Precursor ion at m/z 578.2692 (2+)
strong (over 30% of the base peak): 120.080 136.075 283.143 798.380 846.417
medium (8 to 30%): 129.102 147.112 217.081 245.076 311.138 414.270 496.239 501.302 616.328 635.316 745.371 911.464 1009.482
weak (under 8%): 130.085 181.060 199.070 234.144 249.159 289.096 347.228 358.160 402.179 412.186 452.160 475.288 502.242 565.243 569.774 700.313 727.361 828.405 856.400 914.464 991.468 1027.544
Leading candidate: DEIYC(+57.02)QISK
ID confidence: 99%
Formula: C49H78N12O18S
Calculated mass: 1154.5278 Da
Mass error: -3.4 ppm
Share of listed intensity explained: 35%
Cleavages seen: 7 of 8
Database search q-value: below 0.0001
From protein: Unconventional myosin-VIIa (MYO7A, Q13402)
Position in protein: 1169-1177
Peak assignments:
  129.102 y1-H2O
  130.085 y1-NH3
  136.075 immonium Y
  147.112 y1
  217.081 a2
  234.144 y2
  245.076 b2
  347.228 y3
  358.160 b3
  402.179 internal C(+57.02)QI
  452.160 internal YC(+57.02)Q
  475.288 y4
  565.243 internal IYC(+57.02)Q
  635.316 y5
  798.380 y6
  911.464 y7
Another precursor seems to contribute: FYTEDSPGLK (2+, m/z 578.78): b2 311.138, b3 412.186, y4 414.270, y5 501.302, y6 616.328, y7 745.371, y8 846.417, y9 1009.482

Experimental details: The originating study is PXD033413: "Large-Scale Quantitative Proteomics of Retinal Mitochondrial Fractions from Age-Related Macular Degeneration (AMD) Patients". The analysed material came from Homo sapiens. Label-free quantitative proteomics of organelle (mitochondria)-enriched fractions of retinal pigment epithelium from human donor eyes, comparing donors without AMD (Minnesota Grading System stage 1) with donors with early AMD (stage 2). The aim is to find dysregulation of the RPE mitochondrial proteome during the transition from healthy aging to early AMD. Conditions of this sample: material: retinal pigment epithelium, organelle-enriched fraction; clinical group: early AMD (Minnesota Grading System stage 2). Cleaved with trypsin. What were the spectra measured on? Orbitrap Fusion Lumos.